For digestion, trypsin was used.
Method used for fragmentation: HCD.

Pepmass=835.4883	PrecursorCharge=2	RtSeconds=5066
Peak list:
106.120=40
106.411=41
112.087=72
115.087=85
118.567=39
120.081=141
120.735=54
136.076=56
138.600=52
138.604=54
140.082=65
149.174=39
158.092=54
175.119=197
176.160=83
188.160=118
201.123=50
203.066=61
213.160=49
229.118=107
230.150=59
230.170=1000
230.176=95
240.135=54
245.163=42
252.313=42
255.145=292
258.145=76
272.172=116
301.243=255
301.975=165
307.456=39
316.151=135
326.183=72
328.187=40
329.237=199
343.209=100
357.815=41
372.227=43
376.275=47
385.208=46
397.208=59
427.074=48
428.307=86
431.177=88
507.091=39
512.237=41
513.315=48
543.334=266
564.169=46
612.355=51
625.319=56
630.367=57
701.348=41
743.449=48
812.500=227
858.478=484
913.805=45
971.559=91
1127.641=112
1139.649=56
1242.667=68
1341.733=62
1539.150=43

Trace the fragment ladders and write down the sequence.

The 2+ precursor at m/z 835.4883 corresponds to a neutral mass of 1668.962 Da.

Take water plus a proton (19.018) as the start and read the y series from the C-terminus:
y1 175.119: +156.101 = R
y2 272.172: +97.053 = P
y3 343.209: +71.037 = A
y5 513.315: +170.106 = a gap that could be A + V, or G + L/I
y ion 812.500: +299.185 = an open gap
y ion 1127.641: +315.141 = a gap that could be E + W
y ion 1242.667: +115.026 = D
y ion 1341.733: +99.066 = V
Delta mass, final y ion to intact peptide (MH+): 328.24 = V with the terminal +229.16

b ladder, read from the N-terminal end, beginning with a proton (1.007):
b1 329.237: +328.230 = V with the terminal +229.16
b2 428.307: +99.070 = V
b3 543.334: +115.027 = D
b4 630.367: +87.033 = S
b5 743.449: +113.082 = L/I
b6 858.478: +115.029 = D
b7 971.559: +113.081 = L/I

From b 971.559, y 513.315 and the neutral mass: 186.10 = a gap that could be S + V

That gives [TMT6plex]-VVDSLDL[186.10][170.106]APR; these steps do not settle the rest. Leu and Ile weigh the same, so both are written L.

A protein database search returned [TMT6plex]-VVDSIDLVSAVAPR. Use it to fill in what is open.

186.10: VS, 186.100 by calculation
170.106: AV, 170.106 by calculation
The whole peptide comes to 1668.961 Da, against 1668.962 measured.

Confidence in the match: almost certain
Ions assigned:
- 230.170: tag ion
- 858.478: b6
- 255.145: y2-NH3
- 543.334: b3
- 301.243: a1
- 812.500: y8
- 329.237: b1
- 175.119: y1
- 316.151: int. DSI
- 272.172: y2
- 1127.641: y11
- 229.118: int. ID
- 343.209: y3
- 971.559: b7
- 431.177: int. DSID
- 428.307: b2
- 258.145: int. VSA
- 112.087: imm. R-NH3
- 326.183: y3-NH3
- 1242.667: y12
- 1341.733: y13
- 203.066: int. DS
- 630.367: b4
- 1139.649: b9-H2O
- 158.092: y1-NH3
- 240.135: int. VSA-H2O
- 612.355: b4-H2O
- 201.123: int. SI
- 213.160: int. LV
- 513.315: y5
- 743.449: b5
- 328.187: int. DLV